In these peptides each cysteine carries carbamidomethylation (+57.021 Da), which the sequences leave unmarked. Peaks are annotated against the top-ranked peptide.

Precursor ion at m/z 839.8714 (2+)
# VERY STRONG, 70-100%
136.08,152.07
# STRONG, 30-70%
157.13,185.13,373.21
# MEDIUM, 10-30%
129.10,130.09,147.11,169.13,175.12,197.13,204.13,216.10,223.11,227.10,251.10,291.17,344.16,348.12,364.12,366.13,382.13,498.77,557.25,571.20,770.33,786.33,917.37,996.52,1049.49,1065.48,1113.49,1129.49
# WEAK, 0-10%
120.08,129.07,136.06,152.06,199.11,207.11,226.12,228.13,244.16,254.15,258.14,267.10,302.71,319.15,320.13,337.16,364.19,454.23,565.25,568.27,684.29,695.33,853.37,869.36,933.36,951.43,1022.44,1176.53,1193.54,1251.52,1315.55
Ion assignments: 147.11 -> y1 +K; 204.13 -> y2 +G; 291.17 -> y3 +S; 454.23 -> y4 +Y; 568.27 -> y5 +N; 770.33 -> y7 +SD; 933.36 -> y8 +M(diox); 1129.49 -> y10 +PV; 565.25 -> y10²⁺; 185.13 -> b2 +LA; 129.10 -> y1-H2O; 130.09 -> y1-NH3; 157.13 -> a2; 348.12 -> int YSD-H2O; 366.13 -> int YSD; 136.08 -> immonium Y
Best candidate: LAYSDPVM(diox)SDNYSGK 90%
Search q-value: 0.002
Source protein: Probable NADH dehydrogenase [ubiquinone] iron-sulfur protein 2, mitochondrial (gas-1, Q93873)
Species: Caenorhabditis elegans
Residues whose order the peaks leave open: L1-A2, Y3-D5, P6-V7, S9-D10

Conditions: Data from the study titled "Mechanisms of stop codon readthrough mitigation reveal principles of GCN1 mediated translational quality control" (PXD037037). Species listed for the study: Caenorhabditis elegans and Homo sapiens. The protease here was trypsin. How were the spectra acquired? On Q Exactive HF, using HCD.